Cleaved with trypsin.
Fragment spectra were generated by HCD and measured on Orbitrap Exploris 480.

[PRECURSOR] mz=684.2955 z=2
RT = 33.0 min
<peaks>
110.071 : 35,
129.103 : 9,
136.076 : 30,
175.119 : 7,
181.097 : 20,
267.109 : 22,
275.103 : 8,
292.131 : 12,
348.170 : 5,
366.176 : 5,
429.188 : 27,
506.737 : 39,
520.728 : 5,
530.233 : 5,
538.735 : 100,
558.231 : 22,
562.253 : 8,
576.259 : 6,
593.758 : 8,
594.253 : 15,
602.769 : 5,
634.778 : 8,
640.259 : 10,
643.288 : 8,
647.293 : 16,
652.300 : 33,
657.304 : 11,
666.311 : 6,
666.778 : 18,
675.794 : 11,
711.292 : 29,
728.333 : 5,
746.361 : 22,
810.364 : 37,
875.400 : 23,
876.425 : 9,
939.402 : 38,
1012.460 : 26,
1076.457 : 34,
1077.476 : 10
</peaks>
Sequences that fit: {"YQHEVATM[Oxidation]GC[Carbamidomethyl]R": 0.99}
PTMs: oxidation on M8 and carbamidomethylation on C10 | Theoretical neutral mass: 1366.5758 Da | Intensity explained: 86% | Cleavages seen: 7 of 10 | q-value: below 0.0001 | Order not shown by the fragments: T7-C10
Labelled peaks:
<peaks>
110.071 : 35 = immonium H,
129.103 : 9 = n/a,
136.076 : 30 = immonium Y,
175.119 : 7 = y1,
181.097 : 20 = n/a,
267.109 : 22 = int(HE),
275.103 : 8 = b2-NH3,
292.131 : 12 = b2,
348.170 : 5 = n/a,
366.176 : 5 = int(HEV),
429.188 : 27 = b3,
506.737 : 39 = y9-CH4SO^2+,
520.728 : 5 = n/a,
530.233 : 5 = a4,
538.735 : 100 = y9^2+,
558.231 : 22 = b4,
562.253 : 8 = n/a,
576.259 : 6 = y5-CH4SO,
593.758 : 8 = y10-H2O^2+,
594.253 : 15 = y10-NH3^2+,
602.769 : 5 = y10^2+,
634.778 : 8 = n/a,
640.259 : 10 = y5,
643.288 : 8 = n/a,
647.293 : 16 = y6-CH4SO,
652.300 : 33 = p-CH4SO^2+,
657.304 : 11 = b5,
666.311 : 6 = n/a,
666.778 : 18 = n/a,
675.794 : 11 = p-NH3^2+,
711.292 : 29 = y6,
728.333 : 5 = b6,
746.361 : 22 = y7-CH4SO,
810.364 : 37 = y7,
875.400 : 23 = y8-CH4SO,
876.425 : 9 = n/a,
939.402 : 38 = y8,
1012.460 : 26 = y9-CH4SO,
1076.457 : 34 = y9,
1077.476 : 10 = n/a
</peaks>